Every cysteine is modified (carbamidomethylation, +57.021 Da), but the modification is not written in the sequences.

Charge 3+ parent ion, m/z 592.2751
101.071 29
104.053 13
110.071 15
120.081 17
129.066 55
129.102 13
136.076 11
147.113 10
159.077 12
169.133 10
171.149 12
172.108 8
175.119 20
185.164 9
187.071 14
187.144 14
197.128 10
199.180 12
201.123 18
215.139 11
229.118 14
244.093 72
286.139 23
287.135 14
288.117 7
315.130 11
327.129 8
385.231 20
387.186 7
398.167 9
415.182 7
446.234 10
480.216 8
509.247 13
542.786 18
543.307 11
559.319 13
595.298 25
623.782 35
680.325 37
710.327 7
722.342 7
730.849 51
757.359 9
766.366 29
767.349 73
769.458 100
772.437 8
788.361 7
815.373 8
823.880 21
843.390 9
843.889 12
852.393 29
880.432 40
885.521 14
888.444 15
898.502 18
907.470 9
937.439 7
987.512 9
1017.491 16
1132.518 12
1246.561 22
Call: AGDATINDHLGDAYWR
ID confidence: confident, 99%
Elemental formula: C77H111N23O26 | Explained intensity: 61% | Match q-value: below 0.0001 | Observed mass: 1773.803 Da
Assignments: a2 (101.071), immonium H (110.071), b2 (129.066), immonium Y (136.076), y1 (175.119), TI-CO internal (187.144), TI-H2O internal (197.128), TI internal (215.139), b3 (244.093), a4 (287.135), DAT internal (288.117), b4 (315.130), b5-H2O (398.167), INDH internal (480.216), y8^2+ (509.247), y4 (595.298), y10^2+ (623.782), y11^2+ (680.325), y5 (710.327), y12-NH3^2+ (722.342), y12^2+ (730.849), y13-H2O^2+ (757.359), y13^2+ (766.366), y6 (767.349), y14-NH3^2+ (815.373), y14^2+ (823.880), y15-H2O^2+ (843.390), y15-H2O^2+ isotope (843.889), y15^2+ (852.393), y7 (880.432), y8 (1017.491), y9 (1132.518), y10 (1246.561)
Likely interfering peptide: ADVEPILAEAR/2 at m/z 592.32, with b2 (187.071), b3 (286.139), b4 (415.182), y4 (446.234), y5 (559.319), y7 (769.458), y8 (898.502)

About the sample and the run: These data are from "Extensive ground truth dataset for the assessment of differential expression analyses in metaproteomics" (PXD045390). Peptides were produced with trypsin as the protease. Instrument: Orbitrap Exploris 480 (fragmentation by HCD).